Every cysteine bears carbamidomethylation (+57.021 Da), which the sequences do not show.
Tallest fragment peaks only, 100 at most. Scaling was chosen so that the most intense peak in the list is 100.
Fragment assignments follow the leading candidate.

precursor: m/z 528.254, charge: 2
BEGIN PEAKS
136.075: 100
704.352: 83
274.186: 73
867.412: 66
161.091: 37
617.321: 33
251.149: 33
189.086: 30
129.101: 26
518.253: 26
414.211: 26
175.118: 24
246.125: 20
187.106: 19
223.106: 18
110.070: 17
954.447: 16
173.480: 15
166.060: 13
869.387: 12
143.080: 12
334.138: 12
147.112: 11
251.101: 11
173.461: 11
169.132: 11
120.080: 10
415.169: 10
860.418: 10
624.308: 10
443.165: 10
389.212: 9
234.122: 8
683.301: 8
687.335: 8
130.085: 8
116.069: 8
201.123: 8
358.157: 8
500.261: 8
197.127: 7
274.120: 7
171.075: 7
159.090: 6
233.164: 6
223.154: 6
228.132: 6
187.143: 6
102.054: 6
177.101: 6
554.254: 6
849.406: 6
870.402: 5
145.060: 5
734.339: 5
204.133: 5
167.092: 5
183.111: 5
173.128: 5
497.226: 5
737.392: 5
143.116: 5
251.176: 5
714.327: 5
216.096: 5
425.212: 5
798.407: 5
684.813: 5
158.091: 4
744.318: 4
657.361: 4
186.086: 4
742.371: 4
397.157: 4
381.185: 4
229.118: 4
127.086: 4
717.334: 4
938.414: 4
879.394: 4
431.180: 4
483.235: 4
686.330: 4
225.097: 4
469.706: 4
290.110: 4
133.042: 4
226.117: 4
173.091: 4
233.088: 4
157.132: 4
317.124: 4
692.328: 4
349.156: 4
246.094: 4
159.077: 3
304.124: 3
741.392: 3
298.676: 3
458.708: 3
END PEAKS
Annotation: imm(E) (102.05), imm(Y) (136.08), y1-NH3 (158.09), a2 (161.09), b2-H2O (171.08), y1 (175.12), internal SV (187.11), b2 (189.09), internal VE-CO (201.12), internal SY-CO (223.11), internal VE (229.12), internal SY-H2O (233.09), internal SY (251.10), y2 (274.19), b3-H2O (334.14), y3 (389.21), y4 (518.25), y5 (617.32), y6 (704.35), y7-H2O (849.41), y7 (867.41), y8 (954.45)
Proposed peptide: TSYSVEDVR
Confidence: confident, 99%
Modified residues: none; Molecular formula: C44H70N12O18; Theoretical neutral mass: 1054.4931 Da; Explained intensity: 52%; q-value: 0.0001; Observed mass: 1054.493 Da; Order taken from the database: none

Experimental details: Taxonomy: Labeo rohita. Sample conditions: material: intestine tissue; treatment: vehicle (PBS injection); time: 48 hours post infection. Peptides were produced with trypsin as the protease. Fragmentation: HCD; instrument: Orbitrap Fusion.